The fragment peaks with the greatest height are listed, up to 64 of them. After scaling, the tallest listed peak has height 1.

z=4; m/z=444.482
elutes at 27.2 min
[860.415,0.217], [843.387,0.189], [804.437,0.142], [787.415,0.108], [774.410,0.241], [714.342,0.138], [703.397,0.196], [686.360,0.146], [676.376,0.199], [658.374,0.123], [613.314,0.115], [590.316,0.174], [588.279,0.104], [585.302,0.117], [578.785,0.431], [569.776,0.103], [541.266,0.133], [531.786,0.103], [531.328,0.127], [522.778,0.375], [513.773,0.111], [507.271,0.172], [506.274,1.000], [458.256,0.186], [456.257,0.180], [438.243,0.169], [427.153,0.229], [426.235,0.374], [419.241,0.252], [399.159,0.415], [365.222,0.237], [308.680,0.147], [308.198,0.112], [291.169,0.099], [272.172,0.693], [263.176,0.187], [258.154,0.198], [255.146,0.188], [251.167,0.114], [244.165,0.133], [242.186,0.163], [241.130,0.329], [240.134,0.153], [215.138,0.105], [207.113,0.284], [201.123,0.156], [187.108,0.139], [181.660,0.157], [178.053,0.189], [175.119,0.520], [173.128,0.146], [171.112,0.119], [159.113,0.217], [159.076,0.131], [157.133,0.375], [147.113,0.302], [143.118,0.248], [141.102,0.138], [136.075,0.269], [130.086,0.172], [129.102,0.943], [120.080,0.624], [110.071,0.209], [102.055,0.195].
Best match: TRPTEEEKQGLSFPR
Assignment confidence: 99%
PTMs: none; Molecular formula: C76H123N23O26; Bonds covered: 12 of 14; Protein match: Inactive tyrosine-protein kinase PRAG1 (Prag1, Q571I4); Organism: Mus musculus; Order taken from the database: T1-R2, P3-T4
What each peak is:
- y(1), 175.119
- y(2), 272.172
- y(3), 419.241
- y(4), 506.274
- y(6), 676.376
- y(7), 804.437
- b(2), 258.154
- b(4), 456.257
- b(5), 585.302
- b(6), 714.342
- b(7), 843.387
- b(10)^2+, 578.785
- y(2)-17, 255.146
- y(6)-18, 658.374
- y(7)-17, 787.415
- y(8)-17^2+, 458.256
- y(9)-17^2+, 522.778
- b(2)-17, 241.130
- b(4)-18, 438.243
- b(9)-18^2+, 541.266
- b(10)-18^2+, 569.776
- int(GL-28), 143.118
- int(GL), 171.112
- int(LS-28), 173.128
- int(LS), 201.123
- imm(E), 102.055
- imm(F), 120.080

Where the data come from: Sample source (organism): Mus musculus. Sample conditions: material: keratinocytes; genotype: Cre-inducible TurboID-MAP3K1 transgenic. The peptides result from digestion with trypsin. The measurements used Orbitrap Eclipse as the mass spectrometer and HCD for fragmentation.